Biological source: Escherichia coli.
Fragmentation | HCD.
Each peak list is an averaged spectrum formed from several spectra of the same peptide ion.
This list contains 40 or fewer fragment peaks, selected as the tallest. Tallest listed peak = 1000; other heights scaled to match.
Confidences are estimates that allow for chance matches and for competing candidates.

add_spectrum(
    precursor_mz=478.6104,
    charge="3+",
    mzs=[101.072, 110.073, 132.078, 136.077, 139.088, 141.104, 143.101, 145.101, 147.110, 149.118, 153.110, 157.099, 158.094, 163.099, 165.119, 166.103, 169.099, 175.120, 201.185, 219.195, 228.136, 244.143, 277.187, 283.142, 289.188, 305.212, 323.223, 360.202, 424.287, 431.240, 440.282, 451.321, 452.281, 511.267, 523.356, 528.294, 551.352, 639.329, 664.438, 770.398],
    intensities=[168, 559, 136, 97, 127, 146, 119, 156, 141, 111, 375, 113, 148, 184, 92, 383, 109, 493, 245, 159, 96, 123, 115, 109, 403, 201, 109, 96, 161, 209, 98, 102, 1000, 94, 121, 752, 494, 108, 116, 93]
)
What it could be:
1) [iTRAQ8plex]-FVLNQPANAR: 99%
Mods: an iTRAQ 8-plex tag on the N-terminus; Formula: C57[13C]7H104N19[15N]O17; Calculated monoisotopic mass: 1432.8094 Da; Explained intensity: 54%; Source protein: PTS system trehalose-specific EIIBC component (treB, P36672)
Annotation:
101.072	immonium Q
141.104	internal PA-CO
158.094	y1-NH3
169.099	internal PA
175.120	y1
228.136	internal LN
283.142	internal PAN
305.212	cleaved tag
360.202	y3
424.287	a1
431.240	y4
452.281	b1
511.267	y5-NH3
523.356	a2
528.294	y5
551.352	b2
639.329	y6-NH3
664.438	b3
770.398	y7